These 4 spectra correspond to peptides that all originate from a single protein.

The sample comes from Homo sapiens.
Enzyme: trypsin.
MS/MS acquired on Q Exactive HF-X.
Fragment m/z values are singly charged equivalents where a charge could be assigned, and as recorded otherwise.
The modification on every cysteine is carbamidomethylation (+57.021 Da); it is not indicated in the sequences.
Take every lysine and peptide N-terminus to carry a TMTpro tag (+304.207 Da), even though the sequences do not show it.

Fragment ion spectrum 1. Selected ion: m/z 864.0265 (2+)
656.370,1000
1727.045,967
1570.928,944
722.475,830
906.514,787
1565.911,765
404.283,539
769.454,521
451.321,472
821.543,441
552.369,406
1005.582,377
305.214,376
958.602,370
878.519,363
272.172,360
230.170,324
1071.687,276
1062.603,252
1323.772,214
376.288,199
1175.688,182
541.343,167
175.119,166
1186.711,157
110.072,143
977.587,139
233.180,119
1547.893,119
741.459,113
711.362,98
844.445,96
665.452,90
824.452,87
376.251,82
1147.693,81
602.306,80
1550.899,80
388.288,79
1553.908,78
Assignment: VHDLHVGITK 0.99
Peak identities: imm(H) = 110.072, intact tag = 305.214, a_1 = 376.288, b_1 = 404.283, y_1 = 451.321, b_2 = 541.343, y_2 = 552.369, b_3 = 656.370, y_3 = 665.452, y_4 = 722.475, a_4 = 741.459, b_4 = 769.454, y_5 = 821.543, a_5 = 878.519, b_5 = 906.514, y_6 = 958.602, a_6 = 977.587, b_6 = 1005.582, b_7 = 1062.603, y_7 = 1071.687, a_8 = 1147.693, b_8 = 1175.688, y_8 = 1186.711, y_9 = 1323.772, prec = 1727.045

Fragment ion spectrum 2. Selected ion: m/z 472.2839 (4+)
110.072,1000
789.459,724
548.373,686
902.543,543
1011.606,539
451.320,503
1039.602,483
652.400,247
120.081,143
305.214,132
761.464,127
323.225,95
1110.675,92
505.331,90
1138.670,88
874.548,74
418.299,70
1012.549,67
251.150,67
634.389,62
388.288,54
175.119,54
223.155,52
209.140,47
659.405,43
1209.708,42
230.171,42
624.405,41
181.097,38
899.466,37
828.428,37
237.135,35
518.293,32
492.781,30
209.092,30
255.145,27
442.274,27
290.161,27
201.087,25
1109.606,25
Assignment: LSFHLHVAEPK 0.99
Peak identities: imm(H) = 110.072, imm(F) = 120.081, AE internal = 201.087, HV-CO internal = 209.140, HL-CO internal = 223.155, HV internal = 237.135, HL internal = 251.150, intact tag = 305.214, b_1 = 418.299, y_1 = 451.320, b_2 = 505.331, y_2 = 548.373, a_3 = 624.405, b_3-H2O = 634.389, b_3 = 652.400, y_3-H2O = 659.405, a_4 = 761.464, b_4 = 789.459, a_5 = 874.548, b_5 = 902.543, a_6 = 1011.606, b_6 = 1039.602, a_7 = 1110.675, b_7 = 1138.670, b_8 = 1209.708

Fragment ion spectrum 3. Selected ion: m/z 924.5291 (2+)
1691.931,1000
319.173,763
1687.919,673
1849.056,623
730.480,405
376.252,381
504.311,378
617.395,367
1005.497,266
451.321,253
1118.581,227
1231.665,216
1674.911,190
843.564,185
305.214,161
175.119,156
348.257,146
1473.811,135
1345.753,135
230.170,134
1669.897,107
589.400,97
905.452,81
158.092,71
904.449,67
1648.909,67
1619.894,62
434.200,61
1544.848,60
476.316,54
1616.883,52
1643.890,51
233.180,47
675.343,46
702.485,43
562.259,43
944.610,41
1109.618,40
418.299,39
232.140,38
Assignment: AQLLITGATLQDSGR 0.99
Peak identities: y_1-NH3 = 158.092, y_1 = 175.119, y_2 = 232.140, intact tag = 305.214, y_3 = 319.173, a_1 = 348.257, b_1 = 376.252, y_4 = 434.200, a_2 = 476.316, b_2 = 504.311, y_5 = 562.259, a_3 = 589.400, b_3 = 617.395, y_6 = 675.343, a_4 = 702.485, b_4 = 730.480, b_5 = 843.564, y_9 = 904.449, b_6 = 944.610, y_10 = 1005.497, y_11 = 1118.581, y_12 = 1231.665

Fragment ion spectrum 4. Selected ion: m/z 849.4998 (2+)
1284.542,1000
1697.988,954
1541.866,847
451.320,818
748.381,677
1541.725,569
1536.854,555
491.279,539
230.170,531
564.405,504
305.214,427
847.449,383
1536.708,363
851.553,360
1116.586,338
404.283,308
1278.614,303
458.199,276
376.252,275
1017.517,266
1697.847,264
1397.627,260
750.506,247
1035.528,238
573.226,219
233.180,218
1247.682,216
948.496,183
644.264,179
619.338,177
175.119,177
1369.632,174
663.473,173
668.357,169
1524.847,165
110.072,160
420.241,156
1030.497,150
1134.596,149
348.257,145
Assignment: ADQEVTSVLK 0.99
Peak identities: intact tag = 305.214, a_1 = 348.257, b_1 = 376.252, y_1 = 451.320, b_2 = 491.279, y_2 = 564.405, b_3 = 619.338, y_3 = 663.473, b_4 = 748.381, y_4 = 750.506, b_5 = 847.449, y_5 = 851.553, b_6 = 948.496, b_7-H2O = 1017.517, b_7 = 1035.528, b_8-H2O = 1116.586, b_8 = 1134.596, b_9 = 1247.682, prec = 1697.988

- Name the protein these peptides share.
  Obscurin (OBSCN, Q5VST9).